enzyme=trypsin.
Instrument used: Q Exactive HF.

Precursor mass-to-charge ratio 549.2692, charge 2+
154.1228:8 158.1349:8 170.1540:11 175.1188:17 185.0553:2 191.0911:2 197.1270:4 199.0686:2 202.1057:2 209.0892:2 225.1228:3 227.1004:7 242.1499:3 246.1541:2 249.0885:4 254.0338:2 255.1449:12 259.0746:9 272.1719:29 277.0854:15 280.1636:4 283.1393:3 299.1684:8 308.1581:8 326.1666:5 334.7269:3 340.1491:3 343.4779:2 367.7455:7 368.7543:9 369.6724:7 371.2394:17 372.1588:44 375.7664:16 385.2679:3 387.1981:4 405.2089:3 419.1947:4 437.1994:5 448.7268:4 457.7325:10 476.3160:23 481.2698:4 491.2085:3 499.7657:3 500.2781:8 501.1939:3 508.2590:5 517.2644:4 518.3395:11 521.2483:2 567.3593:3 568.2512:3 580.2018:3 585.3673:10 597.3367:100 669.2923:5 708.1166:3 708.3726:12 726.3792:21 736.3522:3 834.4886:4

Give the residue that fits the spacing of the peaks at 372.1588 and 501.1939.
Between the peaks lies a gap of 129.0351, matching glutamate (E), for which the residue mass is 129.0426.

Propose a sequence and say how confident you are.
(-17.03)-QLM(+15.99)EPEVPR (confidence 99%)

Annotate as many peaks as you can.
175.1188 -> y1, 197.1270 -> a2, 225.1228 -> b2, 227.1004 -> internal EP, 249.0885 -> internal M(+15.99)E-CO, 255.1449 -> y2-NH3, 259.0746 -> internal M(+15.99)E-H2O, 272.1719 -> y2, 277.0854 -> internal M(+15.99)E, 299.1684 -> y5^2+, 308.1581 -> b3-CH4SO, 371.2394 -> y3, 372.1588 -> b3, 437.1994 -> b4-CH4SO, 500.2781 -> y4, 501.1939 -> b4, 597.3367 -> y5, 708.3726 -> y6-H2O, 726.3792 -> y6

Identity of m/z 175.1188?
Ion: y1. m/z: 175.1188. Corresponds to the last residue (R), charge 1+.